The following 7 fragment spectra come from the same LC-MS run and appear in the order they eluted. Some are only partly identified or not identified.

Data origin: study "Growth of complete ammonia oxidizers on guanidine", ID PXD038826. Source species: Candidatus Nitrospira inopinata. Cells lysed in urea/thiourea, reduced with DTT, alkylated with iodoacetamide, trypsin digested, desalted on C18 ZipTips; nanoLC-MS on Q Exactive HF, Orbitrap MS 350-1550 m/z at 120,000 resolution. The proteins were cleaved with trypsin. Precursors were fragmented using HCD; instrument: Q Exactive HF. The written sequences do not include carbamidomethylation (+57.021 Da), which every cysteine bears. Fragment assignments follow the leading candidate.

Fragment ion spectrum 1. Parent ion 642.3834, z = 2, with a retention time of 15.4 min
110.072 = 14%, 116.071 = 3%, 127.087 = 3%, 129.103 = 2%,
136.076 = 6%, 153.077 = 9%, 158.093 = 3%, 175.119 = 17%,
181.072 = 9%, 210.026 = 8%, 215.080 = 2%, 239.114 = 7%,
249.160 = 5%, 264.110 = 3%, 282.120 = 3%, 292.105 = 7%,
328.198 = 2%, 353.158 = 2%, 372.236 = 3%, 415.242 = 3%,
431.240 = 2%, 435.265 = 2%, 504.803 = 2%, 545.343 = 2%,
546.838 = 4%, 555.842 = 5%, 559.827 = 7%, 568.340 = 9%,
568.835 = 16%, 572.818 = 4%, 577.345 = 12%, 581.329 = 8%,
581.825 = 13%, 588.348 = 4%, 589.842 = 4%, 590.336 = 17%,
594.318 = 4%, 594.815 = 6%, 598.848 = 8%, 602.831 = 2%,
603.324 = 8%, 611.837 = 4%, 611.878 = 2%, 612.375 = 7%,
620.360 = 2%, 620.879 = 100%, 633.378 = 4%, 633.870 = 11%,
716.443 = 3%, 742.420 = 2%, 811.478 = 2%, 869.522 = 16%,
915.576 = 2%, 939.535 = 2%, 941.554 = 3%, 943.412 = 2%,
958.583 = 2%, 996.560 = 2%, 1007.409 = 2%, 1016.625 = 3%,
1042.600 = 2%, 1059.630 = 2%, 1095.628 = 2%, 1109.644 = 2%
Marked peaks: [(158.093, "y1-NH3"), (175.119, "y1"), (328.198, "y3-NH3"), (415.242, "b3"), (435.265, "y8²⁺"), (504.803, "y9-NH3²⁺"), (633.378, "precursor-H2O²⁺"), (633.870, "precursor-NH3²⁺"), (811.478, "b7"), (869.522, "y8"), (939.535, "b8"), (996.560, "b9"), (1095.628, "y10-NH3"), (1109.644, "b10")]
Proposed peptide: K[Carbamyl]SRPVTVQGLR, strong, 90%
Modified residues: carbamylation on K1
Molecular formula: C54H98N20O16
Precursor mass error: +4.1 ppm
Observed mass: 1282.752 Da
Order not shown by the fragments: K1-R3, P4-V7

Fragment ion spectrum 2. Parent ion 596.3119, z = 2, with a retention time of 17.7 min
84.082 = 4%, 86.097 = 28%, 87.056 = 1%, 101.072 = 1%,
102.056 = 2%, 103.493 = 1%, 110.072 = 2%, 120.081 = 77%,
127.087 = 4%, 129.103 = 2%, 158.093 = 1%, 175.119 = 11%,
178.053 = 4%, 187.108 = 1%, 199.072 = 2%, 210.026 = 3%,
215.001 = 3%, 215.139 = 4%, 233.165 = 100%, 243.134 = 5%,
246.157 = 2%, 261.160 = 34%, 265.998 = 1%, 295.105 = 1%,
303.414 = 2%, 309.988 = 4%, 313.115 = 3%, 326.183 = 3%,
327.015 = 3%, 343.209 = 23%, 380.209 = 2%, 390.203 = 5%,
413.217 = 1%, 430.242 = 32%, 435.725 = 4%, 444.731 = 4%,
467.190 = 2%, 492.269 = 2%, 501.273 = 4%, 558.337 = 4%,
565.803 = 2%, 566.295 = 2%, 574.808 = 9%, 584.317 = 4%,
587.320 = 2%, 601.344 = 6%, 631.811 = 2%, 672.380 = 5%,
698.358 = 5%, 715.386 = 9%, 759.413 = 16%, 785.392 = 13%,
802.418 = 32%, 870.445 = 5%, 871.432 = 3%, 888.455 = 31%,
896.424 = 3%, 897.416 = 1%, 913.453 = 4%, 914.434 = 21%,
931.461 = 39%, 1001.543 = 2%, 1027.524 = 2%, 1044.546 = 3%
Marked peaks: [(86.097, "imm L/I"), (87.056, "imm N"), (102.056, "imm E"), (120.081, "imm F"), (158.093, "y1-NH3"), (175.119, "y1"), (215.139, "LE-CO internal"), (233.165, "a2"), (243.134, "LE internal"), (246.157, "y2"), (261.160, "b2"), (326.183, "y3-NH3"), (343.209, "y3"), (390.203, "b3"), (413.217, "y4-NH3"), (430.242, "y4"), (584.317, "y5-NH3"), (601.344, "y5"), (698.358, "y6-NH3"), (715.386, "y6"), (785.392, "y7-NH3"), (802.418, "y7"), (913.453, "y8-H2O"), (914.434, "y8-NH3"), (931.461, "y8"), (1027.524, "y9-NH3"), (1044.546, "y9")]
Proposed peptide: FLESNK[Carbamyl]SPAR, strong, 90%
Modified residues: carbamylation on K6
Molecular formula: C51H82N16O17
Precursor mass error: +4.1 ppm
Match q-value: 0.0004
Observed mass: 1190.609 Da
Order not shown by the fragments: none

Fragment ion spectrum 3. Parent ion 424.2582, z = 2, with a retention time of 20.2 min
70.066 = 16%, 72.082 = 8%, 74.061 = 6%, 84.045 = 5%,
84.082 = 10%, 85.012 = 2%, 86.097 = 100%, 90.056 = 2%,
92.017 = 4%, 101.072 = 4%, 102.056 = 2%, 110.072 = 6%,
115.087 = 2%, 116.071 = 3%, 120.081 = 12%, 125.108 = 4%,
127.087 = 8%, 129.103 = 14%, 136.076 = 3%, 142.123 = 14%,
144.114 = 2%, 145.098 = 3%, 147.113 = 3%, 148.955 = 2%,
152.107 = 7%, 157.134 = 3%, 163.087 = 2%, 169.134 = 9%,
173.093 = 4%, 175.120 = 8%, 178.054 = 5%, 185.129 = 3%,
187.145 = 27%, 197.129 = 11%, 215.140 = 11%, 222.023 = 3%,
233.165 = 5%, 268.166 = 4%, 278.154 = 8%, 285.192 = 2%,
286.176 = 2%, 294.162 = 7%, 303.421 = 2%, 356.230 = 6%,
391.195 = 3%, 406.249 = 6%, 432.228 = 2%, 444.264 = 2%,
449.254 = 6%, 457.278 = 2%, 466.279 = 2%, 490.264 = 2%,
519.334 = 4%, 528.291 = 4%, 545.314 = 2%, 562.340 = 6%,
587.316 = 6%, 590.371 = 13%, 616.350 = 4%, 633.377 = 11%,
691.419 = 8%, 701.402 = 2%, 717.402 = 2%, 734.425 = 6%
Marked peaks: [(74.061, "imm T"), (84.082, "imm K-NH3"), (86.097, "imm L/I"), (129.103, "y1-H2O"), (145.098, "TA-CO internal"), (147.113, "y1"), (157.134, "AL-CO internal"), (173.093, "TA internal"), (185.129, "AL internal"), (187.145, "a2"), (197.129, "b2-H2O"), (215.140, "b2"), (268.166, "b3-H2O"), (278.154, "y2"), (285.192, "LK[Carbamyl] internal"), (286.176, "b3"), (356.230, "ALK[Carbamyl] internal"), (432.228, "y3-NH3"), (449.254, "y3"), (457.278, "TALK[Carbamyl] internal"), (545.314, "y4-NH3"), (562.340, "y4"), (616.350, "y5-NH3"), (633.377, "y5"), (701.402, "b6"), (717.402, "y6-NH3"), (734.425, "y6")]
Proposed peptide: LTALK[Carbamyl]MK, strong, 90%
Modified residues: carbamylation on K5
Molecular formula: C37H70N10O10S
Precursor mass error: +2.5 ppm
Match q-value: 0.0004
Observed mass: 846.502 Da
Order not shown by the fragments: none

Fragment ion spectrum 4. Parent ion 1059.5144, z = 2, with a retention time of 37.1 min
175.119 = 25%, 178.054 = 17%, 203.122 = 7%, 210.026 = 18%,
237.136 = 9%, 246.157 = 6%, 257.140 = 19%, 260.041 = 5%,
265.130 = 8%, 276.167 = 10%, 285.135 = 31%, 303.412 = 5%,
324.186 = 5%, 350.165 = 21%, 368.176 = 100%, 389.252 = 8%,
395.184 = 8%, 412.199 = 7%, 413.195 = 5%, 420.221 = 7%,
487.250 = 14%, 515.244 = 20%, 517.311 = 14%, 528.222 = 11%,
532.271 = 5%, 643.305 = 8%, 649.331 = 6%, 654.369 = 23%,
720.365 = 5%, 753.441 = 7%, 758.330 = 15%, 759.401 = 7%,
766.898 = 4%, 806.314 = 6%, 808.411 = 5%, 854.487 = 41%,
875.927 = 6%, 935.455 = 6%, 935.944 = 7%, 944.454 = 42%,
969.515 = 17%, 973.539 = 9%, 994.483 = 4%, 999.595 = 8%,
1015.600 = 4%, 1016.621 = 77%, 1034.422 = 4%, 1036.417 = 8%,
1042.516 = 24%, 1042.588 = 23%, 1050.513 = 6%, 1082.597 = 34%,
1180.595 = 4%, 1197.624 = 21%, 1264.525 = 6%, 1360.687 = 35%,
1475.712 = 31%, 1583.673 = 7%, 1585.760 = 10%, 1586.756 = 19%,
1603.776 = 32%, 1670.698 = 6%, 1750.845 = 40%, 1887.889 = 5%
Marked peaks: [(175.119, "y1"), (203.122, "a2"), (237.136, "VH internal"), (257.140, "HF-CO internal"), (276.167, "y2"), (285.135, "HF internal"), (350.165, "b3-H2O"), (368.176, "b3"), (389.252, "y3"), (413.195, "HFQ internal"), (487.250, "a4"), (515.244, "b4"), (517.311, "y4"), (528.222, "HFQD internal"), (643.305, "b5"), (654.369, "y5"), (753.441, "y6"), (758.330, "b6"), (854.487, "y7"), (875.927, "y14²⁺"), (935.455, "y15-H2O²⁺"), (935.944, "y15-NH3²⁺"), (944.454, "y15²⁺"), (969.515, "y8"), (1036.417, "b8"), (1050.513, "precursor-H2O²⁺"), (1082.597, "y9"), (1180.595, "y10-NH3"), (1197.624, "y10"), (1264.525, "b10"), (1360.687, "y11"), (1475.712, "y12"), (1585.760, "y13-H2O"), (1586.756, "y13-NH3"), (1603.776, "y13"), (1750.845, "y14"), (1887.889, "y15")]
Proposed peptide: MVHFQDYDLDTVHQITR, very strong, 99%
Modified residues: none
Molecular formula: C93H140N26O29S
Precursor mass error: +6.7 ppm
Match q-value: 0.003
Observed mass: 2117.014 Da
Order not shown by the fragments: M1-V2

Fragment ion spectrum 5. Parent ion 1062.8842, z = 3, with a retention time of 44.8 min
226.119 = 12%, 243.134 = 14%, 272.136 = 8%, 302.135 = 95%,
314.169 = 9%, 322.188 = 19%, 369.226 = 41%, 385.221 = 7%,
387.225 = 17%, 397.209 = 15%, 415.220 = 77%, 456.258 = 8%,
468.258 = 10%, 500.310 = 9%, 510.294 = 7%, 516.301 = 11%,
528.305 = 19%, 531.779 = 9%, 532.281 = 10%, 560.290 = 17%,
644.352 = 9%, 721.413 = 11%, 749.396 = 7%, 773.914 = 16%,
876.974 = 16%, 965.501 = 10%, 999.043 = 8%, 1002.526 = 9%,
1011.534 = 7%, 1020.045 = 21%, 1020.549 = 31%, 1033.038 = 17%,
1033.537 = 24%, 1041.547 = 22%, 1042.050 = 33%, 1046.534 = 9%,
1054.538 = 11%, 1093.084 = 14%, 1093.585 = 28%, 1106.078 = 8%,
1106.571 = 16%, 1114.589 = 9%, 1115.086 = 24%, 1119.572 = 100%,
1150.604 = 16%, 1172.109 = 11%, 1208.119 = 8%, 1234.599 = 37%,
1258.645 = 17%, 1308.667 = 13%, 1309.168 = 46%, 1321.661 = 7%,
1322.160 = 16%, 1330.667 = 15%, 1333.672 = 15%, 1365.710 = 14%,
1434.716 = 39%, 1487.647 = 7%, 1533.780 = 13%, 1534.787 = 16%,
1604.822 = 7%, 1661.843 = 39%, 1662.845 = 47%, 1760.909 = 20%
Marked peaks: [(226.119, "PQ internal"), (243.134, "EL internal"), (302.135, "b3"), (314.169, "y5-NH3²⁺"), (369.226, "y3"), (387.225, "a4"), (397.209, "b4-H2O"), (415.220, "b4"), (468.258, "PQAK[Carbamyl] internal"), (500.310, "a5"), (510.294, "b5-H2O"), (528.305, "b5"), (531.779, "y9²⁺"), (532.281, "y9²⁺ iso1"), (560.290, "y10²⁺"), (644.352, "y5"), (965.501, "y8"), (1054.538, "b21-NH3²⁺"), (1106.078, "y21-NH3²⁺"), (1106.571, "y21-NH3²⁺ iso1"), (1114.589, "y21²⁺"), (1115.086, "y21²⁺ iso1"), (1119.572, "y10"), (1234.599, "y11"), (1321.661, "y25-NH3²⁺"), (1322.160, "y25-NH3²⁺ iso1"), (1333.672, "y12"), (1434.716, "y13"), (1533.780, "y14"), (1534.787, "y29-NH3²⁺"), (1604.822, "y15"), (1661.843, "y16"), (1662.845, "y16 iso1"), (1760.909, "y17")]
Proposed peptide: TAELITTDNPQAK[Carbamyl]VGAVTVDGPPSHQFPPR, moderate, 75%; something else, very weak, 25%
Observed mass: 3185.631 Da

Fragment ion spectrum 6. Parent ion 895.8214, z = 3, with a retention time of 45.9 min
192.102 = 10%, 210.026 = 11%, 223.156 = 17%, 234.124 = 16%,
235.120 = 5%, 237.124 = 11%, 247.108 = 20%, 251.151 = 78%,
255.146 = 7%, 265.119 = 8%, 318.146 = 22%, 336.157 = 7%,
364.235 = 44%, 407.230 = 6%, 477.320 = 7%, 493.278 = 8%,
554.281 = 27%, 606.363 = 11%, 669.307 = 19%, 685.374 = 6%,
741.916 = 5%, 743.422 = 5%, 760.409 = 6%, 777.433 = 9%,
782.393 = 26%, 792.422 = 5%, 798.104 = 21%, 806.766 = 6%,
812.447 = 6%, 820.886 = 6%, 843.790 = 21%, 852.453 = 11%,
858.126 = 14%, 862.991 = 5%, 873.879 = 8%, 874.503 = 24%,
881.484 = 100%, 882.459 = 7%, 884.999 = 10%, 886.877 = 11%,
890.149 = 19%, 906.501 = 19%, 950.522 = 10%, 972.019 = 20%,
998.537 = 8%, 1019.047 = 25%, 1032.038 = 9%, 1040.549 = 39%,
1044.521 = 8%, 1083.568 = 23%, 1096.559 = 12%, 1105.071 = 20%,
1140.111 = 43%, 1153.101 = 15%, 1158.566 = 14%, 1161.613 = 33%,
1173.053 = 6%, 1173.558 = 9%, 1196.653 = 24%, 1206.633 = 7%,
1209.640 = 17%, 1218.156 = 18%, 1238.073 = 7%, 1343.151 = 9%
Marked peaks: [(223.156, "a2"), (251.151, "b2"), (255.146, "y2-NH3"), (364.235, "b3"), (477.320, "b4"), (493.278, "HILE internal"), (606.363, "b5"), (685.374, "y13²⁺"), (741.916, "y14²⁺"), (743.422, "b6"), (777.433, "y15²⁺"), (858.126, "y23³⁺"), (862.991, "y16²⁺"), (890.149, "precursor-NH3³⁺"), (906.501, "y17²⁺"), (972.019, "y18²⁺"), (998.537, "y9"), (1032.038, "y19-NH3²⁺"), (1040.549, "y19²⁺"), (1096.559, "y20-NH3²⁺"), (1105.071, "y20²⁺"), (1153.101, "y21-NH3²⁺"), (1161.613, "y21²⁺"), (1209.640, "y22-NH3²⁺"), (1218.156, "y22²⁺")]
Proposed peptide: IHILEHMSK[Carbamyl]ALSGARPNLSPFAPR, weak, 40%; something else, weak, 60%
Observed mass: 2684.442 Da

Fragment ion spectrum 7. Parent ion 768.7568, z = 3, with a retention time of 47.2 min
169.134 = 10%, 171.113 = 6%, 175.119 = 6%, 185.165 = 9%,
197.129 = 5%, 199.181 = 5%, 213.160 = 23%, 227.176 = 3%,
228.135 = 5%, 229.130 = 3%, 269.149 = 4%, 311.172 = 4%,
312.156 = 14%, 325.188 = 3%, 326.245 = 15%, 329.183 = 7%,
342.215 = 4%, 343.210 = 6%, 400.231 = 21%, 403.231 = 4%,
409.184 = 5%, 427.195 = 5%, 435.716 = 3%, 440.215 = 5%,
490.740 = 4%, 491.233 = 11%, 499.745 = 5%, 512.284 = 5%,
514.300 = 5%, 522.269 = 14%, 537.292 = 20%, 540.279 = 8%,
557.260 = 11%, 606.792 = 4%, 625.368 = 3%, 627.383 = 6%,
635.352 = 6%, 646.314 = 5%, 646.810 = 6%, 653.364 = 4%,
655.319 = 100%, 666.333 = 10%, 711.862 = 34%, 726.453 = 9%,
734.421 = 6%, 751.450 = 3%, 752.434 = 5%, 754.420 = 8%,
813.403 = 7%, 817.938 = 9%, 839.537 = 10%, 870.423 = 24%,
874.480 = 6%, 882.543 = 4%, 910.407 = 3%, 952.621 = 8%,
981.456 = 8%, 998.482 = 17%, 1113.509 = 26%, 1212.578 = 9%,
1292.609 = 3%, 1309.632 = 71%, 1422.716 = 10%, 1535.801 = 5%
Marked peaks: [(169.134, "PV-CO internal"), (171.113, "b2"), (175.119, "y1"), (185.165, "LV-CO internal"), (197.129, "PV internal"), (199.181, "IL-CO internal"), (213.160, "LV internal"), (227.176, "IL internal"), (228.135, "b3"), (229.130, "y2-NH3"), (269.149, "y5²⁺"), (311.172, "b4-H2O"), (312.156, "PVD internal"), (326.245, "LVI internal"), (329.183, "b4"), (342.215, "GK[Carbamyl]L internal"), (343.210, "y3"), (400.231, "y4"), (435.716, "y8²⁺"), (440.215, "PVDQ internal"), (490.740, "y9-H2O²⁺"), (491.233, "y9-NH3²⁺"), (499.745, "y9²⁺"), (537.292, "y5"), (540.279, "b6-NH3"), (557.260, "y10²⁺"), (606.792, "y11²⁺"), (646.314, "y12-H2O²⁺"), (646.810, "y12-NH3²⁺"), (653.364, "b7-NH3"), (655.319, "y12²⁺"), (666.333, "y6"), (711.862, "y13²⁺"), (751.450, "b8-H2O"), (752.434, "b8-NH3"), (813.403, "y7"), (817.938, "y15²⁺"), (870.423, "y8"), (874.480, "y16²⁺"), (882.543, "b9"), (981.456, "y9-NH3"), (998.482, "y9"), (1113.509, "y10"), (1212.578, "y11"), (1292.609, "y12-NH3"), (1309.632, "y12"), (1422.716, "y13"), (1535.801, "y14")]
Proposed peptide: LGGTGK[Carbamyl]LVILPVDQGFEHGPAR, strong, 90%
Modified residues: carbamylation on K6
Molecular formula: C103H166N30O30
Precursor mass error: +4.3 ppm
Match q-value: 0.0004
Observed mass: 2303.249 Da
Order not shown by the fragments: L1-G2, G5-K6, P20-A21